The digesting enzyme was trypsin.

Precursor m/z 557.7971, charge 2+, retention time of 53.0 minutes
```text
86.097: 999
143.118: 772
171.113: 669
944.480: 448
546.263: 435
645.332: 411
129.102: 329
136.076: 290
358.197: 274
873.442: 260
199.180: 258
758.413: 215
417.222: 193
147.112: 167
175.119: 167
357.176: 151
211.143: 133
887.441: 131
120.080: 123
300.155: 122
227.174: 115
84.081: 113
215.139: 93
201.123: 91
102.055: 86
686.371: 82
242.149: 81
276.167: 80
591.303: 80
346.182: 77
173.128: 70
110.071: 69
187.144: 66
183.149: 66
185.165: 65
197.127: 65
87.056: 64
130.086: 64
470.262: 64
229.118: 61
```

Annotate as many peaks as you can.
| m/z | ion |
|---|---|
| 175.119 | y1 +R |
| 346.182 | y3 +GN |
| 417.222 | y4 +A |
| 546.263 | y5 +E |
| 645.332 | y6 +V |
| 758.413 | y7 +L |
| 873.442 | y8 +D |
| 944.480 | y9 +A |
| 171.113 | b2 +AV |
| 242.149 | b3 +A |
| 357.176 | b4 +D |
| 470.262 | b5 +L |
| 143.118 | a2 |
| 201.123 | int(DL-CO) |
| 229.118 | int(DL) |
| 300.155 | int(ADL) |
| 86.097 | immonium L/I |
| 87.056 | immonium N |
| 102.055 | immonium E |

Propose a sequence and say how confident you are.
1) AVADLVEAGNR - 99%

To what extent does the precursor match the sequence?
Compared with the calculated m/z (557.7962), the error amounts to +1.6 ppm.

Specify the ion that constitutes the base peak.
m/z 86.097: immonium L/I, the immonium ion of leucine or isoleucine.

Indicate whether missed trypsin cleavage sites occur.
There are none.